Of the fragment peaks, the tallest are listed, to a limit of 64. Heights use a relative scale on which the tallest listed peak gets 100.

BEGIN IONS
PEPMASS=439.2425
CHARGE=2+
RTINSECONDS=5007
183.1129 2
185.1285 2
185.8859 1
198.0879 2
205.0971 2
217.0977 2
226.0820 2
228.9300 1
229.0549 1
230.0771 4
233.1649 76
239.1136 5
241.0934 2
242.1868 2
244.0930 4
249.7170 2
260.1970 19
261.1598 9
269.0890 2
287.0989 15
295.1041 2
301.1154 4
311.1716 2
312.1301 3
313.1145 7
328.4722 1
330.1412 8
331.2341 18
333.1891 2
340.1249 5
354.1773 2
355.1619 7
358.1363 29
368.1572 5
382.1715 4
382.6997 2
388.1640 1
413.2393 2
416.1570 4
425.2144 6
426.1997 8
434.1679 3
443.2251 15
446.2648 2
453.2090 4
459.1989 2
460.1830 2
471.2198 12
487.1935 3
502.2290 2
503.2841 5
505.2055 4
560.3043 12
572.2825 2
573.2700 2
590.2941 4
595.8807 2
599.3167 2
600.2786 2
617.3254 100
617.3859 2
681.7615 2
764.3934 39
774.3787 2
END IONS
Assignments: 185.13 (int AL) | 205.10 (int FG) | 230.08 (int GGD) | 233.16 (a2) | 242.19 (y2-H2O) | 244.09 (int GDA) | 260.20 (y2) | 261.16 (b2) | 287.10 (int GGGD) | 301.12 (int GGDA) | 331.23 (y3) | 382.70 (y8²⁺) | 446.26 (y4) | 503.28 (y5) | 560.30 (y6) | 599.32 (y7-H2O) | 600.28 (b7-H2O) | 617.33 (y7) | 764.39 (y8)
Leading candidate: LFGGGDALK
Reliability: 99%
Monoisotopic mass: 876.4705 Da; Precursor mass error: -0.1 ppm; Bonds covered: 7 of 8; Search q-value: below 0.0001; Order not fixed by the main ion series: L8-K9

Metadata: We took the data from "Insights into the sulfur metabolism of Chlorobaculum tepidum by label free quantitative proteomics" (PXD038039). Taxonomy: Chlorobaculum tepidum TLS. Lysis in S-TRAP buffer, TCEP/IAA, S-TRAP digestion, C18 desalting; nanoLC (C18, 45 min gradient for globules, 180 min for cells) on Orbitrap Fusion Lumos, DDA, HCD. Conditions of this sample: material: whole cell lysate; time: 40 hours post incubation. The digestion used trypsin. Precursor fragmentation: HCD.